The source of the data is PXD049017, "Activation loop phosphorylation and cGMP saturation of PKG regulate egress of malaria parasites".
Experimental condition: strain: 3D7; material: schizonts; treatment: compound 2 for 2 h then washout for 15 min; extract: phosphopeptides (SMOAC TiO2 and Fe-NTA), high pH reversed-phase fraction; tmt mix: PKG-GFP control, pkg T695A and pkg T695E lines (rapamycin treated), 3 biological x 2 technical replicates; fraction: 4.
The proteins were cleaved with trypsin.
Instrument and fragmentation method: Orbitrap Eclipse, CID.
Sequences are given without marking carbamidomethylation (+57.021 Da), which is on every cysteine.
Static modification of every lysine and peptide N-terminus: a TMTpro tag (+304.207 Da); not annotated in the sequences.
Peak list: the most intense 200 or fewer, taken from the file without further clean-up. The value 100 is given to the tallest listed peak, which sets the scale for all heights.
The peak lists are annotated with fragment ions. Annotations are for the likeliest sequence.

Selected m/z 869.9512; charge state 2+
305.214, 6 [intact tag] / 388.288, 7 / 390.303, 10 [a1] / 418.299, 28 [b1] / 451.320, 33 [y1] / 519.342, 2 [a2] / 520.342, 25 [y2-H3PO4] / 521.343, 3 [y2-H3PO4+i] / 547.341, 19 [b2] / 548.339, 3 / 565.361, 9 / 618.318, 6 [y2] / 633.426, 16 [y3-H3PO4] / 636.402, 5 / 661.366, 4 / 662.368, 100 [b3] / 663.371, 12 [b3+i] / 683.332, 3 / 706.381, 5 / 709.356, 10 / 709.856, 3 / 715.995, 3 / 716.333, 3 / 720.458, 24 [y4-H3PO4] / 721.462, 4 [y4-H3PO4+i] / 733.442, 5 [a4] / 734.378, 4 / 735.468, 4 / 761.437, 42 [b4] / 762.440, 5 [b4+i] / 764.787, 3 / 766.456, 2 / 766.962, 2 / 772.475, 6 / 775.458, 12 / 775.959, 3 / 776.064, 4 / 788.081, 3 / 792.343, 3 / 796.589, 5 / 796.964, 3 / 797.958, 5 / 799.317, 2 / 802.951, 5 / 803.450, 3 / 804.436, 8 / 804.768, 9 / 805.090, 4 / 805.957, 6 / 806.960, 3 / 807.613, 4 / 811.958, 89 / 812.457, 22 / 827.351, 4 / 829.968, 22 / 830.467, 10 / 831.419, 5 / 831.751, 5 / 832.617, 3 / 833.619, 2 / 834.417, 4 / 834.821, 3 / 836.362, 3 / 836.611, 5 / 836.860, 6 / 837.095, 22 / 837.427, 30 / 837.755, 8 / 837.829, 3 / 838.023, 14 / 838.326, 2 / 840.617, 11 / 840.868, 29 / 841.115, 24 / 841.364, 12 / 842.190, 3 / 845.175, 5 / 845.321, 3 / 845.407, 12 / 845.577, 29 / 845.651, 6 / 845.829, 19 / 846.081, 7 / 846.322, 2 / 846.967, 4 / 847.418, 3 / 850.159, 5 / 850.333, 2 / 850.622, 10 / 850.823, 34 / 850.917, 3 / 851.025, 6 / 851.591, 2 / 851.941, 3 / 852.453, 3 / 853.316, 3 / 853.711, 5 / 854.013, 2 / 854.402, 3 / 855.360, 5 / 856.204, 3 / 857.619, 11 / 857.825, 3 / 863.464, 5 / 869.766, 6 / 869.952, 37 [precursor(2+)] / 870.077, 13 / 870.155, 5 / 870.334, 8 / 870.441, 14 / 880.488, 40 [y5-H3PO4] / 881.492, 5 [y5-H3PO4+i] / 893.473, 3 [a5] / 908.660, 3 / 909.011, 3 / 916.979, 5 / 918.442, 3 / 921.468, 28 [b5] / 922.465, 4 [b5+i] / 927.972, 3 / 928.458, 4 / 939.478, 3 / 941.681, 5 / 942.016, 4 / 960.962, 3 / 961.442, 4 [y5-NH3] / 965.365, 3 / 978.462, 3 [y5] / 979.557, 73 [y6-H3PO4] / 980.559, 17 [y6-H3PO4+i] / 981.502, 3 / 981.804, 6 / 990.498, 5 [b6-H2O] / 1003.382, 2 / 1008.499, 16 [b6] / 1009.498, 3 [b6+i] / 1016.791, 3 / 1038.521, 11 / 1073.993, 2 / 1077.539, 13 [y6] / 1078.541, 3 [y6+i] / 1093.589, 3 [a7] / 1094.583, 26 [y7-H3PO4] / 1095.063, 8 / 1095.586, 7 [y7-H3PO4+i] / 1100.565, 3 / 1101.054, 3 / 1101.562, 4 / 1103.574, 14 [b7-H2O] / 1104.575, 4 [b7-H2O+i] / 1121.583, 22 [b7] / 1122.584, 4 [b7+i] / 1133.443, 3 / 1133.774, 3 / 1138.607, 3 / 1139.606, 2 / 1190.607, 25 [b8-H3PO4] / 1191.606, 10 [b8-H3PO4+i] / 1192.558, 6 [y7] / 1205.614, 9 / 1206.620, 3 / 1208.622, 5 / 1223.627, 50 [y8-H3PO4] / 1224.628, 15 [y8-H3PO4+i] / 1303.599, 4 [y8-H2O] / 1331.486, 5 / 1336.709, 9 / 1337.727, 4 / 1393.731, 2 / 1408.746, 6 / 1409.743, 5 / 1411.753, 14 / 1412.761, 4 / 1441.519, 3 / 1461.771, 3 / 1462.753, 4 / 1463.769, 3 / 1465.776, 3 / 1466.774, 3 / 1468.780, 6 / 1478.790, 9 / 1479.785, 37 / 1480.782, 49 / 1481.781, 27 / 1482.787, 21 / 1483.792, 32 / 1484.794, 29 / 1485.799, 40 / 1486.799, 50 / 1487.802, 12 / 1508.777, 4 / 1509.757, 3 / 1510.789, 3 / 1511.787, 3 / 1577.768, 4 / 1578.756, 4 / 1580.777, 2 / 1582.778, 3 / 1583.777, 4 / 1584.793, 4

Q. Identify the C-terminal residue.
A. Lysine [K].

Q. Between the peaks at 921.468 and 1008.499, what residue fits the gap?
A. Delta = 87.031; match: serine (S) (residue mass 87.032).

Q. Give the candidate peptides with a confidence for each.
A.
- IEDVCSLS(ph)K, probability 99%